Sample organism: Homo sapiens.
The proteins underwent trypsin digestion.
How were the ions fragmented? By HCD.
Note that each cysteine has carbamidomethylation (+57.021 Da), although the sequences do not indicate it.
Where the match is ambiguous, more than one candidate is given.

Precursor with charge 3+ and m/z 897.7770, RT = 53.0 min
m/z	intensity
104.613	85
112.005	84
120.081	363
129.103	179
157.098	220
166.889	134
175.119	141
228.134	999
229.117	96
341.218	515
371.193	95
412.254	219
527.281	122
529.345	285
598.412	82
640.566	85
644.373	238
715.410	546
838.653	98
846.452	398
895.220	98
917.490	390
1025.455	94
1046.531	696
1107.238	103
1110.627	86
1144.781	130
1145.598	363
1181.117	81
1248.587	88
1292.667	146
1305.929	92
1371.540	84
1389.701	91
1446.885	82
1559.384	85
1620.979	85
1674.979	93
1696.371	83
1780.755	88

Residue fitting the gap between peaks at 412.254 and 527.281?
The residue mass of aspartate (D) is 115.027, which matches the gap of 115.027.

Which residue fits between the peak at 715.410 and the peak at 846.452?
The separation is 131.042, consistent with methionine (M) at residue mass 131.040.

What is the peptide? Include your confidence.
* [+43.0058]-LALADAGDTVEDANFVEAMADAGILR, near certain, 99%

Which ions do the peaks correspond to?
175.119 y(1) +R, 529.345 y(5), 644.373 y(6) +D, 715.410 y(7) +A, 846.452 y(8) +M, 917.490 y(9) +A, 1046.531 y(10) +E, 1145.598 y(11) +V, 1292.667 y(12) +F, 157.098 b(1) +[+43.0058]-L, 228.134 b(2) +A, 341.218 b(3) +L, 412.254 b(4) +A, 527.281 b(5) +D, 129.103 a(1), 229.117 internal-VE, 371.193 internal-ALAD, 120.081 immonium F

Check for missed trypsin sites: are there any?
It has none.